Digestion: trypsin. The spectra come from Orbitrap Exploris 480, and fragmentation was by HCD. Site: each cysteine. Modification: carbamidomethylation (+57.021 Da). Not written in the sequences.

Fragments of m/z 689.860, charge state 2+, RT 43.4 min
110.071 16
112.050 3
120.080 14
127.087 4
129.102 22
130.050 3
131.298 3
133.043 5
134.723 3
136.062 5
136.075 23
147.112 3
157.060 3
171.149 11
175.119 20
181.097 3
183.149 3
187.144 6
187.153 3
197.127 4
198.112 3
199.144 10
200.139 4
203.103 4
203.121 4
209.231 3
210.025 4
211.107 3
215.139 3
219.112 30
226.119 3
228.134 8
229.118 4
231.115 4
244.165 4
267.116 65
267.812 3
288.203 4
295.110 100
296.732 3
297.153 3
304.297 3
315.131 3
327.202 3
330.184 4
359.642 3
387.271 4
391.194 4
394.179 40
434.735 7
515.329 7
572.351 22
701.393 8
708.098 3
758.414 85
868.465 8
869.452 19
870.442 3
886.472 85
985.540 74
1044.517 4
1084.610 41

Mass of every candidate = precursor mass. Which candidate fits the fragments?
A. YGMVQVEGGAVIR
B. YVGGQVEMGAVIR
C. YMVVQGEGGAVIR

Candidate C: YMVVQGEGGAVIR.

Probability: 99%
Peak assignments: 175.119 -> y_1, 288.203 -> y_2, 387.271 -> y_3, 515.329 -> y_5, 572.351 -> y_6, 701.393 -> y_7, 758.414 -> y_8, 886.472 -> y_9, 985.540 -> y_10, 1084.610 -> y_11, 295.110 -> b_2, 394.179 -> b_3, 868.465 -> y_9-18, 869.452 -> y_9-17, 434.735 -> y_9-18(2+), 267.116 -> a_2, 171.149 -> int VV-28, 199.144 -> int VV, 200.139 -> int VQ-28, 203.121 -> int MV-28, 228.134 -> int VQ, 231.115 -> int MV, 315.131 -> int QGE, 327.202 -> int VVQ, 330.184 -> int MVV, 136.075 -> Y immonium